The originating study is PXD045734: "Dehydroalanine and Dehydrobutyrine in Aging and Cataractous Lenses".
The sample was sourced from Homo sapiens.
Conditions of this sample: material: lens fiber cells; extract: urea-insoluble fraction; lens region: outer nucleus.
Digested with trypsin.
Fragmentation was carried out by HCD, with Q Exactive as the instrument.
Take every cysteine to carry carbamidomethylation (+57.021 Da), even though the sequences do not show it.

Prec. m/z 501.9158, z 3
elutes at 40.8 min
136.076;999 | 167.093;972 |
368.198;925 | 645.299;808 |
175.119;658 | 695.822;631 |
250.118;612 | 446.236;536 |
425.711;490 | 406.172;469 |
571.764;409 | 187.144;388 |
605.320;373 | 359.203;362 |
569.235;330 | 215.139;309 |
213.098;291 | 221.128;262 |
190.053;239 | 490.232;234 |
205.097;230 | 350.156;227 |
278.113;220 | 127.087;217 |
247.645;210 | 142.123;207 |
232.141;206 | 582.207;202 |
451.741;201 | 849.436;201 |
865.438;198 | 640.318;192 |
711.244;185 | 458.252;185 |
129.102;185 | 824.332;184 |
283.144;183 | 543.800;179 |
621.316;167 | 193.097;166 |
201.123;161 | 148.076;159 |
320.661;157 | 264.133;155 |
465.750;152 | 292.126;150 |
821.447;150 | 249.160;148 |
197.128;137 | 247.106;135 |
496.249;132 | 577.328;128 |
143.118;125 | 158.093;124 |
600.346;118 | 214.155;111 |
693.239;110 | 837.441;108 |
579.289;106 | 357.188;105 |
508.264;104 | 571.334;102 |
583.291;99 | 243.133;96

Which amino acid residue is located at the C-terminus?
Arginine (R).

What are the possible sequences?
ITFYEDRAFQ[Deamidated]GR, fairly confident, 95%

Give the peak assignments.
  136.076 Y immonium
  158.093 y1-NH3
  175.119 y1
  187.144 a2
  197.128 b2-H2O
  215.139 b2
  232.141 y2
  368.198 y6^2+
  425.711 y7^2+
  490.232 y8^2+
  571.764 y9^2+
  579.289 y5
  645.299 y10^2+
  695.822 y11^2+

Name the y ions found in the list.
y1, y2, y5, y6, y7, y8, y9, y10 and y11.

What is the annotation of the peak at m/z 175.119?
The identity of the m/z 175.119 peak is y1: the last residue (R), charge 1+.